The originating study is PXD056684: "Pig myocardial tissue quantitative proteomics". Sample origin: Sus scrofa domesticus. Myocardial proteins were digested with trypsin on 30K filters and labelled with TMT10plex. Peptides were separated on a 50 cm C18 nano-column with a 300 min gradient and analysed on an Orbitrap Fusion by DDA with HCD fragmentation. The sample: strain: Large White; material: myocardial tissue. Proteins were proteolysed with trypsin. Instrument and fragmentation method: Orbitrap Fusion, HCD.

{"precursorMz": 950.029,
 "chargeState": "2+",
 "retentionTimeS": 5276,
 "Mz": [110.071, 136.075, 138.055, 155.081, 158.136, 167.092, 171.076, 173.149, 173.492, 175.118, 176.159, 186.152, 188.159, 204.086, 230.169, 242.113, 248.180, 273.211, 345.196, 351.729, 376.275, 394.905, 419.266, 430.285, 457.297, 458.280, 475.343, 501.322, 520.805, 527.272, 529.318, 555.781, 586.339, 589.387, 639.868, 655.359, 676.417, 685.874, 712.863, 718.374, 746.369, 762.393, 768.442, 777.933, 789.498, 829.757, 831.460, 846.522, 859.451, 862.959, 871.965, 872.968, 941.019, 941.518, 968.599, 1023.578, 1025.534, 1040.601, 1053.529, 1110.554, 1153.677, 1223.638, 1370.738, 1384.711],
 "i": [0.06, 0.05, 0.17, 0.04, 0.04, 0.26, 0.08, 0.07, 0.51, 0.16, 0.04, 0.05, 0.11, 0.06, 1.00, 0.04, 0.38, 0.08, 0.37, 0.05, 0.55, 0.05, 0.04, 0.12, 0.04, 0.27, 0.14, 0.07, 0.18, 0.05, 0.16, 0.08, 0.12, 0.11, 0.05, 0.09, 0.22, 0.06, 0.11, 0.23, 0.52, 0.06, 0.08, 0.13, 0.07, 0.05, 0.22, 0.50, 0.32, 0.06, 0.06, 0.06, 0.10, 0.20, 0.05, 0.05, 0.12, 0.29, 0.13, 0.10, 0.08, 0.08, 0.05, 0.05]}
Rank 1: (tmt)-DLAGC(cam)IH(cam)GLSNVK(tmt) (90%)
Mods: a TMT 6/10/11-plex tag on the N-terminus, carbamidomethylation on C5, carbamidomethylation on H7 and a TMT 6/10/11-plex tag on K13
Theoretical neutral mass: 1898.0450 Da
Matched intensity: 71%
Backbone bonds with an ion: 12 of 12
Fragment assignments:
m/z 110.07: immonium H
m/z 230.17: whole tag
m/z 345.20: b1
m/z 376.28: y1
m/z 430.29: a2
m/z 458.28: b2
m/z 475.34: y2
m/z 501.32: a3
m/z 520.81: y7^2
m/z 527.27: b7^2
m/z 529.32: b3
m/z 555.78: b8^2
m/z 586.34: b4
m/z 589.39: y3
m/z 676.42: y4
m/z 685.87: y10^2
m/z 712.86: b11^2
m/z 718.37: a5
m/z 746.37: b5
m/z 762.39: b12^2
m/z 777.93: y12^2
m/z 789.50: y5
m/z 831.46: a6
m/z 846.52: y6
m/z 859.45: b6
m/z 941.02: p-18^2
m/z 941.52: p-17^2
m/z 1023.58: y7-17
m/z 1025.53: a7
m/z 1040.60: y7
m/z 1053.53: b7
m/z 1110.55: b8
m/z 1153.68: y8
m/z 1223.64: b9
m/z 1370.74: y10